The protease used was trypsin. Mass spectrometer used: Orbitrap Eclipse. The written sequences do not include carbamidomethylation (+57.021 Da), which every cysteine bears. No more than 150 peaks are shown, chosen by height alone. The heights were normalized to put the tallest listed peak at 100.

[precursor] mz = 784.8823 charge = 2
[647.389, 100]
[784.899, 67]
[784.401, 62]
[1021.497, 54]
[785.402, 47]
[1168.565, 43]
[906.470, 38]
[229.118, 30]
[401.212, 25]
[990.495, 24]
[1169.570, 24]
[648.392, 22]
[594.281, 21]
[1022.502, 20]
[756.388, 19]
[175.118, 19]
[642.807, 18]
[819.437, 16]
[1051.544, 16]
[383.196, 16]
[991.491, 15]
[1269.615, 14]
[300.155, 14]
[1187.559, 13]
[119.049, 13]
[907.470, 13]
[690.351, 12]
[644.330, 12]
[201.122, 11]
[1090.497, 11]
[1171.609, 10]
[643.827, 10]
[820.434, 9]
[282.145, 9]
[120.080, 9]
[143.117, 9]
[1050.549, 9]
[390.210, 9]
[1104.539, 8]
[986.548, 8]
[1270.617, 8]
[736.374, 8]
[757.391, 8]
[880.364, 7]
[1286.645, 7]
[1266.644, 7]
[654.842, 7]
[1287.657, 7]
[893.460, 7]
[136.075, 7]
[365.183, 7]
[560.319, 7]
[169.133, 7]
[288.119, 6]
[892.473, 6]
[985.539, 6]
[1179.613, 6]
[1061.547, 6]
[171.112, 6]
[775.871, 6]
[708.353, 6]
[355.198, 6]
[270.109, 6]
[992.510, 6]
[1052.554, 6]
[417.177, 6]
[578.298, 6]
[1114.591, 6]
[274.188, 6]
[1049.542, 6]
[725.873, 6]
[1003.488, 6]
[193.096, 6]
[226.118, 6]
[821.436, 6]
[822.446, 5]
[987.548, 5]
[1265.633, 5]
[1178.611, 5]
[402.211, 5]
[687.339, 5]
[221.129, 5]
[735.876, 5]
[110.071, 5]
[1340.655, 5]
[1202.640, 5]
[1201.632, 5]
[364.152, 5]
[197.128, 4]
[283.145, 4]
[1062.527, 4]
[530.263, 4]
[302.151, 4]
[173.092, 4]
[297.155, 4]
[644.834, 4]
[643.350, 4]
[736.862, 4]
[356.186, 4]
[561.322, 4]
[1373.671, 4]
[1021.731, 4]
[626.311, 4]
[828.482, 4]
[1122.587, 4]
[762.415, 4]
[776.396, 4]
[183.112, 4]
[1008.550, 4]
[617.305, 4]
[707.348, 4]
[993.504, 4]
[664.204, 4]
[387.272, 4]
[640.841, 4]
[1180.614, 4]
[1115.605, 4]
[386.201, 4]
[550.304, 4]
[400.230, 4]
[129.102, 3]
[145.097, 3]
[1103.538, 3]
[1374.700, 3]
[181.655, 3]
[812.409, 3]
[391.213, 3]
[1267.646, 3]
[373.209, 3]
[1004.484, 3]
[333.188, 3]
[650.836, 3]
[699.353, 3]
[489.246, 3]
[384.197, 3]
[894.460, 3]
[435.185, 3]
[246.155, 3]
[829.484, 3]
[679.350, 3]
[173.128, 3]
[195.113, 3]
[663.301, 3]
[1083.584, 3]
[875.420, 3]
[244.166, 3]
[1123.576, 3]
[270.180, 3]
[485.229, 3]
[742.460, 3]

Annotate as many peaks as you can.
647.389 [y5], 1021.497 [y9], 1168.565 [y10], 906.470 [y8], 229.118 [b2], 401.212 [y7-H2O(2+)], 1169.570 [y10 isotope], 648.392 [y5 isotope], 1022.502 [y9 isotope], 175.118 [y1], 819.437 [y7], 383.196 [b4-H2O], 1269.615 [y11], 300.155 [b3], 907.470 [y8 isotope], 201.122 [a2], 282.145 [b3-H2O], 120.080 [immonium F], 1270.617 [y11 isotope], 136.075 [immonium Y], 288.119 [internal DAT], 270.109 [internal GDP], 274.188 [y2], 1003.488 [y9-H2O], 1340.655 [y12], 364.152 [internal TFD], 530.263 [b5-H2O], 173.092 [internal AT], 626.311 [y11-H2O(2+)], 762.415 [y6], 387.272 [y3], 145.097 [internal AT-CO], 1004.484 [y9-H2O isotope], 384.197 [b4-H2O isotope], 435.185 [internal DATF], 663.301 [b6]

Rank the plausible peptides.
LDATFDSGDPYLVR
Confidence in the match: 99%
Apparently also in the isolation window: GIMSGAGTALM[+15.9949]GIGSAR (2+), giving 171.112 [b2], 246.155 [y2], 333.188 [y3], 390.210 [y4], 560.319 [y6], 707.348 [y7], 820.434 [y8], 1049.542 [y11]